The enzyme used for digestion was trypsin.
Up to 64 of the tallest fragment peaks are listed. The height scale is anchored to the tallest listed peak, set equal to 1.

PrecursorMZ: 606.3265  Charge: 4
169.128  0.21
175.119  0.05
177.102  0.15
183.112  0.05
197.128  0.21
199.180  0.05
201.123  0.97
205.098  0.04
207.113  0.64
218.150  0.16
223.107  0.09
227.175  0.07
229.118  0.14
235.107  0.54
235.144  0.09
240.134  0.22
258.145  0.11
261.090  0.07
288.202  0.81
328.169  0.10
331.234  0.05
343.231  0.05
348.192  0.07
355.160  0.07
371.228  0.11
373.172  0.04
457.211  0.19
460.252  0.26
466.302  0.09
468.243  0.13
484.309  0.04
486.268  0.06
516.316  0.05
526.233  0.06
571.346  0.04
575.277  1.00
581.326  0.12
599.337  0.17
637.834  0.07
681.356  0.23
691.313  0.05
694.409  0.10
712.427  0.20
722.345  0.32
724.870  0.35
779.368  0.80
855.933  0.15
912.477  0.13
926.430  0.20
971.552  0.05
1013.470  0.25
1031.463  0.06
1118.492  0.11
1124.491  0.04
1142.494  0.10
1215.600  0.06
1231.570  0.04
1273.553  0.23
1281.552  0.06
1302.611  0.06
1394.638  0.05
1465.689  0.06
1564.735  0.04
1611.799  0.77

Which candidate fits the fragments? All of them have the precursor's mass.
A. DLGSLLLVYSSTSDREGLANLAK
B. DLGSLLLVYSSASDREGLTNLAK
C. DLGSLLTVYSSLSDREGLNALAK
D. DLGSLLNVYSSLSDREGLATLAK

A; DLGSLLLVYSSTSDREGLANLAK. Matched b and y ions stand at 14 for A, 12 for B, 8 for C and 6 for D.

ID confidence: confident, 99%
Peak identities: 201.123: a2 | 218.150: y2 | 229.118: b2 | 258.145: a3 | 331.234: y3 | 355.160: b4-H2O | 371.228: internal LGSL | 373.172: b4 | 468.243: b5-H2O | 516.316: y5 | 571.346: a6 | 581.326: b6-H2O | 599.337: b6 | 637.834: y12 2+ | 681.356: y13 2+ | 694.409: b7-H2O | 712.427: b7 | 724.870: y14 2+ | 855.933: y16 2+ | 912.477: y17 2+ | 971.552: y9 | 1611.799: y15